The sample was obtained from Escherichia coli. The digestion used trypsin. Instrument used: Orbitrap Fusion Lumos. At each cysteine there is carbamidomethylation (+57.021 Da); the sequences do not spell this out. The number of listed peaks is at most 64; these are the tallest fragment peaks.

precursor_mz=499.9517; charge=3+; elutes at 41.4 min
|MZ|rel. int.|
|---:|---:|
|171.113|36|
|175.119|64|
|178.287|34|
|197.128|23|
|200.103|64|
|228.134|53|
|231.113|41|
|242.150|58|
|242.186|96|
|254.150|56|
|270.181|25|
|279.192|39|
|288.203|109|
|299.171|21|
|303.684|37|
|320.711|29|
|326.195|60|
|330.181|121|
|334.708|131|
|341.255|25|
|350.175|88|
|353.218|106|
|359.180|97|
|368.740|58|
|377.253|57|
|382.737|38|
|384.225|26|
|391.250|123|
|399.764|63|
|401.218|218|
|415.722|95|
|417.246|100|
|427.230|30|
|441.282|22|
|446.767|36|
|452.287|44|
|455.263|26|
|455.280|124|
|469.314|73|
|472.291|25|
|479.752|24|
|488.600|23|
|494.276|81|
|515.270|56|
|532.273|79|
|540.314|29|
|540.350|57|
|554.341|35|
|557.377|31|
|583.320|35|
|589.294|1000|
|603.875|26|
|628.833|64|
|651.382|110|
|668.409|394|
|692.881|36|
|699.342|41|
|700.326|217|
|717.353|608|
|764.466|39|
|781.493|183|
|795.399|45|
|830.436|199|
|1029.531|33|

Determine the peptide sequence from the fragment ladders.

The neutral mass is 1496.833 Da for the 3+ precursor at m/z 499.9517.

y ladder, starting at 19.018 for water plus a proton, read from the C-terminus:
y1 175.119: +156.101 = R
y2 288.203: +113.084 = L/I
y3 417.246: +129.043 = E
y4 532.273: +115.027 = D
y5 589.294: +57.021 = G
y6 717.353: +128.059 = Q
y7 830.436: +113.083 = L/I
y9 1029.531: +199.095 = a gap that could be A + Q
Gap between the last y ion and the whole peptide (MH+): 468.31 = an open gap

b fragments, read from the N-terminus, starting with one proton (1.007):
b2 242.186: +241.179 = a gap that could be K + L/I
b3 341.255: +99.069 = V
b4 469.314: +128.059 = Q
b5 540.350: +71.036 = A
b6 668.409: +128.059 = Q
b7 781.493: +113.084 = L/I

From these steps alone: [241.179 Da]VQAQLQGDELR. Mass does not tell L from I, so L stands for either.

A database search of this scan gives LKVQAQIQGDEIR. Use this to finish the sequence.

The gap of 241.179 is LK, calculated 241.179.
Total: 1496.831 Da calculated, 1496.833 Da from the precursor.

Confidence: 0.99
Fragment matches: [(175.119, "y1"), (288.203, "y2"), (417.246, "y3"), (532.273, "y4"), (589.294, "y5"), (717.353, "y6"), (359.180, "y6²⁺"), (830.436, "y7"), (415.722, "y7²⁺"), (479.752, "y8²⁺"), (1029.531, "y9"), (515.270, "y9²⁺"), (628.833, "y11²⁺"), (692.881, "y12²⁺"), (242.186, "b2"), (341.255, "b3"), (469.314, "b4"), (540.350, "b5"), (668.409, "b6"), (334.708, "b6²⁺"), (781.493, "b7"), (391.250, "b7²⁺"), (455.280, "b8²⁺"), (699.342, "y6-H2O"), (700.326, "y6-NH3"), (350.175, "y6-H2O²⁺"), (452.287, "b4-NH3"), (651.382, "b6-NH3"), (326.195, "b6-NH3²⁺"), (764.466, "b7-NH3"), (382.737, "b7-NH3²⁺"), (446.767, "b8-NH3²⁺"), (494.276, "precursor-NH3³⁺"), (200.103, "int. QA"), (228.134, "int. VQ"), (242.150, "int. QI"), (299.171, "int. VQA"), (427.230, "int. VQAQ")]